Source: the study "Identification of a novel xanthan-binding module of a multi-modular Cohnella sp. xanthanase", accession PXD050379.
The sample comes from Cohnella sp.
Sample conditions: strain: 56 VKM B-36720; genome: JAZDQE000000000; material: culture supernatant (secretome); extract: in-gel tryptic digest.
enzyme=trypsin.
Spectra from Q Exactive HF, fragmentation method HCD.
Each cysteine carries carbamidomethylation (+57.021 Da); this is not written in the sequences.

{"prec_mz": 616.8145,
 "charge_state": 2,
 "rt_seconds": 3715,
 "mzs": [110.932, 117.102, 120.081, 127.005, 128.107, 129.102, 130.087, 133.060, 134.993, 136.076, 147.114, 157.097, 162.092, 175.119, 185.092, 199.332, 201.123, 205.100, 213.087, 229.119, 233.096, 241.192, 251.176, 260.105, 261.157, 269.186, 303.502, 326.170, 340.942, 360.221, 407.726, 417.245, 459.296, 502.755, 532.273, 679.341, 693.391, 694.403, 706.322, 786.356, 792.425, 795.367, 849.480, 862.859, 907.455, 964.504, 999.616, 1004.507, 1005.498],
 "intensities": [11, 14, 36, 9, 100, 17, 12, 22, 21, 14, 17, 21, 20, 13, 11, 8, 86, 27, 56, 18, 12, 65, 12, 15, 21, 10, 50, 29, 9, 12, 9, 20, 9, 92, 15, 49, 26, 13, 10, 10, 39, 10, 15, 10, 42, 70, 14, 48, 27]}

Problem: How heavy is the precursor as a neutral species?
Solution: (m/z − 1.00728) × 2 = 1231.614 Da.

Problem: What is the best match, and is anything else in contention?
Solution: DLPDIFDLER
Estimated probability: 99%
Runners-up: -

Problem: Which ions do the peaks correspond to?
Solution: y8^2 502.755, a2 201.123, y5 679.341, y8 1004.507, y7 907.455, y6 792.425, immonium F 120.081, b3 326.170, y3 417.245, b2 229.119, y4 532.273, y1 175.119

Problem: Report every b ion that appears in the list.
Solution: b2 and b3.

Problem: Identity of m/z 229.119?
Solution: Ion: b2. m/z: 229.119. Corresponds to the first 2 residues (DL), charge 1+.

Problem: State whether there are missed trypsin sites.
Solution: None present.

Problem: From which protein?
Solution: Extracellular solute-binding protein (KB449_24910, A0ABT6TMY3, Cohnella hashimotonis), residues 118 to 127.